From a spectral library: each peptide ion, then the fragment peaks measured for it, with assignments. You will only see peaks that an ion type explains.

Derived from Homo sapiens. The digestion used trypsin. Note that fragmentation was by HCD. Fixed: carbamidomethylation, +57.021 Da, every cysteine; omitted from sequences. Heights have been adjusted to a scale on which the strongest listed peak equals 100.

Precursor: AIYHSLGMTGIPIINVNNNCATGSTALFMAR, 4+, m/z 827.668
> 104.053 9 M immonium,
> 110.072 15 H immonium,
> 120.081 24 F immonium,
> 133.043 12 C(cam) immonium,
> 136.076 11 Y immonium,
> 175.119 12 y(1),
> 183.150 41 internal-IP-CO,
> 211.144 36 internal-IP,
> 228.134 10 internal-IN,
> 246.157 10 y(2),
> 324.228 18 internal-IPI,
> 377.197 17 y(3),
> 438.270 21 internal-PIIN,
> 485.250 9 b(4),
> 516.253 18 b(10)++,
> 524.266 30 y(4),
> 537.340 24 internal-PIINV,
> 572.281 10 b(5),
> 621.318 8 b(12)++,
> 637.351 28 y(5),
> 685.368 9 b(6),
> 708.387 27 y(6),
> 742.385 14 b(7),
> 809.437 20 y(7),
> 873.429 20 b(8),
> 896.470 17 y(8),
> 953.487 47 y(9),
> 974.480 12 b(9),
> 1013.488 36 b(10)-H2O,
> 1031.499 87 b(10),
> 1054.538 45 y(10),
> 1082.539 18 y(20)++,
> 1116.582 19 a(11),
> 1125.573 26 y(11),
> 1144.583 100 b(11),
> 1285.606 8 y(12),
> 1354.721 10 b(13)
Estimated confidence: 99%